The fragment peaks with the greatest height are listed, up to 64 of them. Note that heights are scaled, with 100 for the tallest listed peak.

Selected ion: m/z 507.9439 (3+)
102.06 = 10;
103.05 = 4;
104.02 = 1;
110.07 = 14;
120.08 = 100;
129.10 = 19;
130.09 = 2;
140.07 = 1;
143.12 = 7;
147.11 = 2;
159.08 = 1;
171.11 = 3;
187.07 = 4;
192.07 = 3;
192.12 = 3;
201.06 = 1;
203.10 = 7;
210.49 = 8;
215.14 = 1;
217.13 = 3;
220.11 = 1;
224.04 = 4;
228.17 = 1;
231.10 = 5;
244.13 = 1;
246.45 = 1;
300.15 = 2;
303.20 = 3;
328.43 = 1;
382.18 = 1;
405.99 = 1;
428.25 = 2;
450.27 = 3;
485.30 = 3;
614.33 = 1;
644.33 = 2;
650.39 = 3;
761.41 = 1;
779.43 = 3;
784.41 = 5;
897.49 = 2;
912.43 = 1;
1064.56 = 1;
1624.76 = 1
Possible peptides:
#1 TEVKDAVESIFGVK, high
PTMs: none
Theoretical neutral mass: 1520.8086 Da
Bond coverage: 8 of 13
Species: Bacillus subtilis
Measured neutral mass: 1520.810 Da
Matched peaks: 102.06: imm(E); 120.08: imm(F); 129.10: y1-H2O; 130.09: y1-NH3; 143.12: internal AV-CO; 147.11: y1; 159.08: internal DA-CO; 171.11: internal AV; 187.07: internal DA; 203.10: a2; 228.17: y2-H2O; 231.10: b2; 300.15: internal AVE; 303.20: y3; 450.27: y4; 644.33: b6; 650.39: y6; 761.41: y7-H2O; 779.43: y7; 1064.56: y10

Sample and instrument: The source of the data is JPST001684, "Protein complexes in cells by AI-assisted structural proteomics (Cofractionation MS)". Taxonomy: Bacillus subtilis subsp. subtilis str. 168. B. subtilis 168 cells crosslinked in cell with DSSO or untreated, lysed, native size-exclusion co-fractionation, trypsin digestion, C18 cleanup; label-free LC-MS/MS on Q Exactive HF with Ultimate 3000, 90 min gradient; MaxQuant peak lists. enzyme=trypsin.